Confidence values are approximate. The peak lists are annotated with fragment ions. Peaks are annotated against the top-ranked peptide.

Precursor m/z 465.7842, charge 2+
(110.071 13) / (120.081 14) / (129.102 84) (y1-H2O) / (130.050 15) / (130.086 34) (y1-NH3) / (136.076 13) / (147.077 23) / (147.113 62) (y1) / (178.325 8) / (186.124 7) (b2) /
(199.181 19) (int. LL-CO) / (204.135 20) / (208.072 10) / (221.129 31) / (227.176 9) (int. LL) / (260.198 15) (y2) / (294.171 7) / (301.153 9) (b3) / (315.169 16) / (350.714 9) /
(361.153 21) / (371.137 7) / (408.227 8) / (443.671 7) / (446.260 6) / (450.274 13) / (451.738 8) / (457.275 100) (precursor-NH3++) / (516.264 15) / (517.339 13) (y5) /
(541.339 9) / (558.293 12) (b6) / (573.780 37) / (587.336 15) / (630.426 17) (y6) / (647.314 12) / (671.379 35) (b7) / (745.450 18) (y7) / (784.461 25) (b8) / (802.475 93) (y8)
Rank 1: KGDISGLLK
ID confidence: confident, 99%
Modified residues: none; Molecular formula: C41H75N11O13; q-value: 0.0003; Order taken from the database: S5-G6

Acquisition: Organisms in this study: Yarrowia lipolytica and Rhodotorula toruloides. Recorded for this sample: strain: IFO0880; material: cells; method: label-free data-dependent acquisition, Orbitrap Fusion Lumos. Proteins were proteolysed with trypsin. The spectra were recorded with HCD fragmentation.